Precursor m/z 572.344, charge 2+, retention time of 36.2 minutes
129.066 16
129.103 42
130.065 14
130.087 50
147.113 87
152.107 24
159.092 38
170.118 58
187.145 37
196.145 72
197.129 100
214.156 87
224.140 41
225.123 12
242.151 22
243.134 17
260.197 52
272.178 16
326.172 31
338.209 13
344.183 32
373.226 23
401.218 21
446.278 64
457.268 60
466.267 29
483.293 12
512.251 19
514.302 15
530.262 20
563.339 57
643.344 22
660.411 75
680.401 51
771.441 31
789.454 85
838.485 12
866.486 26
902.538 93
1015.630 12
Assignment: QLLEK[hydroxyisobutyryl]WLK
Reliability: 0.90
PTMs: hydroxyisobutyrylation on K5 | Formula: C55H90N12O14 | Monoisotopic mass: 1142.6699 Da | Intensity explained: 77% | Bond coverage: 7 of 7 | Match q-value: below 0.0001 | Observed mass: 1142.673 Da | Stretches of unproven order: none
Peak labels:
147.113  y1
260.197  y2
446.278  y3
660.411  y4
789.454  y5
902.538  y6
1015.630  y7
242.151  b2
129.103  y1-H2O
130.087  y1-NH3
771.441  y5-H2O
224.140  b2-H2O
225.123  b2-NH3
338.209  b3-NH3
466.267  b4-H2O
680.401  b5-H2O
866.486  b6-H2O
214.156  a2
563.339  precursor-H2O++
243.134  internal-LE
326.172  internal-EK[hydroxyisobutyryl]-H2O
344.183  internal-EK[hydroxyisobutyryl]
373.226  internal-K[hydroxyisobutyryl]W-CO
401.218  internal-K[hydroxyisobutyryl]W
457.268  internal-LEK[hydroxyisobutyryl]
512.251  internal-EK[hydroxyisobutyryl]W-H2O
514.302  internal-K[hydroxyisobutyryl]WL
530.262  internal-EK[hydroxyisobutyryl]W
643.344  internal-LEK[hydroxyisobutyryl]W
159.092  Imm-W

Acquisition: Sample from Mus musculus. The protease here was trypsin. Mass spectrometer: Q Exactive Plus. Fragmentation method: HCD.